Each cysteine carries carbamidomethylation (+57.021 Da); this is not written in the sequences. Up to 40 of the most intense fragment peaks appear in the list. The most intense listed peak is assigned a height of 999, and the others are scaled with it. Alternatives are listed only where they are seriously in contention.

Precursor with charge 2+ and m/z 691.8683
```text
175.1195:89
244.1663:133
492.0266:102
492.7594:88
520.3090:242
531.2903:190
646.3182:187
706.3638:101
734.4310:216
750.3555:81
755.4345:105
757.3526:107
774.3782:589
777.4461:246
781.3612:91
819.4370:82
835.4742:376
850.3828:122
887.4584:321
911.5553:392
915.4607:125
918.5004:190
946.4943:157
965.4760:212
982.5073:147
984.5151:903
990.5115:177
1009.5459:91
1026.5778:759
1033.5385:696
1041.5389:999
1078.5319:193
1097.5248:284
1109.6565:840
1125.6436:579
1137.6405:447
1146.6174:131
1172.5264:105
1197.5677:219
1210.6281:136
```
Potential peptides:
1. LDIGPLQDNLER, 99%
Modified residues: none; Precursor mass error: +1.4 ppm; Share of listed intensity explained: 31%; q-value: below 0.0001; Source protein: Kelch motif domain-containing protein (BN1205_010650, V4Z769); Residues: 115-126; Measured neutral mass: 1381.722 Da; Residues the ladder does not order: L1-I3, N9-E11
Assignments: y1 = 175.1195 | y8++ = 492.7594 | y4 = 531.2903 | y5 = 646.3182 | y6-NH3 = 757.3526 | y6 = 774.3782 | y7 = 887.4584 | y8 = 984.5151 | y9 = 1041.5389

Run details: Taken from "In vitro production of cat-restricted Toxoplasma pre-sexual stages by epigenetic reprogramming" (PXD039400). Species in the dataset: Homo sapiens and Toxoplasma gondii RH. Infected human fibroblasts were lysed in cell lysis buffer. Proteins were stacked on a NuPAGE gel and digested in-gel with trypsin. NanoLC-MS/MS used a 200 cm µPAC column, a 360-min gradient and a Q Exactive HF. For digestion, trypsin was used. The instrument in this experiment was Q Exactive HF.